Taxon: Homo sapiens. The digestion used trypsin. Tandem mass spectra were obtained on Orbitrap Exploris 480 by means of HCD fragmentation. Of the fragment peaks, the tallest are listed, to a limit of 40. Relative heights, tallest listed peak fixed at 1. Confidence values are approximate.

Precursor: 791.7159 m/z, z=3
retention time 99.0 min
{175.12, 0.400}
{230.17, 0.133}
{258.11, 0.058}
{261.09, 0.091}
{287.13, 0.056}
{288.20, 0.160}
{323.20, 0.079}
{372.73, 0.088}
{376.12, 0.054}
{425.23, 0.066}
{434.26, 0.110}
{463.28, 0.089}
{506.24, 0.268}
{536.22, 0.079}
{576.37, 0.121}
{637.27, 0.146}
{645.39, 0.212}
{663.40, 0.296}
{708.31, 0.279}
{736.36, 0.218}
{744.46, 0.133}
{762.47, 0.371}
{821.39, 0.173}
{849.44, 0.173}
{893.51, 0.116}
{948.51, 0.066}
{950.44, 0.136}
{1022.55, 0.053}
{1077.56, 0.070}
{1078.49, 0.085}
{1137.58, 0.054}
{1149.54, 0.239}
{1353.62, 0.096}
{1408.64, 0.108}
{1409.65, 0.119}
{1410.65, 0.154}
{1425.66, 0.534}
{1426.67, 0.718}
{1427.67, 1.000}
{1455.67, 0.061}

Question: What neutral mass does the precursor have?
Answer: Neutral mass = 3 × (m/z − 1.00728) = 2372.126 Da.

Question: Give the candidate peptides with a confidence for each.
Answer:
1. [TMTpro]-GTLSVMEDSAQEIATC[Carbamidomethyl]NSR (0.99)

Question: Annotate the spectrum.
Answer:
175.12 y1
287.13 internal SAQ
376.12 internal MED
463.28 b2
536.22 y4
576.37 b3
637.27 y5
645.39 b4-H2O
663.40 b4
708.31 y6
744.46 b5-H2O
762.47 b5
821.39 y7
893.51 b6
950.44 y8
1022.55 b7
1078.49 y9
1137.58 b8
1149.54 y10
Another precursor seems to contribute: [TMTpro]-EGMNIVEAMER/2 at m/z 791.90, with y4 506.24, b4 736.36, b5 849.44, b6 948.51, b7 1077.56